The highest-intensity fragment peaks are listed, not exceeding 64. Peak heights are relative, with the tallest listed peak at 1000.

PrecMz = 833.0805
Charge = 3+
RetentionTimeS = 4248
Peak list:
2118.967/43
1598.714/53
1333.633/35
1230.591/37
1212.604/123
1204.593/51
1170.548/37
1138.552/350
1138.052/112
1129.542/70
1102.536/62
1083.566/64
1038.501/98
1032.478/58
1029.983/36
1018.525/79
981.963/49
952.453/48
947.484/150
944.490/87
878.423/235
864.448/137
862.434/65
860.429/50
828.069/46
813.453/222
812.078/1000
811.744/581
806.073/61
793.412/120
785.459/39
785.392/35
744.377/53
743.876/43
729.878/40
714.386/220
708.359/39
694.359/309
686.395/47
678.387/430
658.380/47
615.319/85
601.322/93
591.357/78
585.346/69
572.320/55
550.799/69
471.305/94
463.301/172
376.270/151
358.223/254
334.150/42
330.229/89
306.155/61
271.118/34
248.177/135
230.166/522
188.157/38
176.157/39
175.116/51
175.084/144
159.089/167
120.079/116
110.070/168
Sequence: [+229.1629]-QINEVMREWAM[+15.9949]ADSQSK[+229.1629], probability 99%
Mods: a TMT 6/10/11-plex tag on the N-terminus, oxidation on M11 and a TMT 6/10/11-plex tag on K17
Molecular formula: C100[13C]8H175N27[15N]2O34S2
Monoisotopic mass: 2496.2507 Da
Intensity explained: 64%
Cleavages seen: 16 of 16
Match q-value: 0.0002
Precursor neutral mass: 2496.220 Da
Stretches of unproven order: none
Identified fragments: 376.270 -> y1, 463.301 -> y2, 591.357 -> y3, 678.387 -> y4, 793.412 -> y5, 864.448 -> y6, 358.223 -> b1, 471.305 -> b2, 585.346 -> b3, 714.386 -> b4, 813.453 -> b5, 944.490 -> b6, 550.799 -> b7^2+, 615.319 -> b8^2+, 708.359 -> b9^2+, 743.876 -> b10^2+, 947.484 -> y7-CH4SO, 1018.525 -> y8-CH4SO, 1204.593 -> y9-CH4SO, 1333.633 -> y10-CH4SO, 1083.566 -> b7-NH3, 1212.604 -> b8-NH3, 330.229 -> a1, 686.395 -> a4, 785.459 -> a5, 811.744 -> precursor-CH4SO^3+, 159.089 -> imm. W, 230.166 -> cleaved tag, 744.377 -> b10^2+ isotope, 812.078 -> precursor-CH4SO^3+ isotope

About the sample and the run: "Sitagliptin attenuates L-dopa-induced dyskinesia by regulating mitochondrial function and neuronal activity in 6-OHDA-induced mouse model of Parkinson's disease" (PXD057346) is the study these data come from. The sample was sourced from Mus musculus. Recorded for this sample: run type: fraction series; material: striatum; mixed conditions: vehicle + L-dopa and sitagliptin + L-dopa; fraction: fraction 05. Proteolysis was carried out with trypsin. Spectra were recorded on Orbitrap Exploris 240 using HCD fragmentation.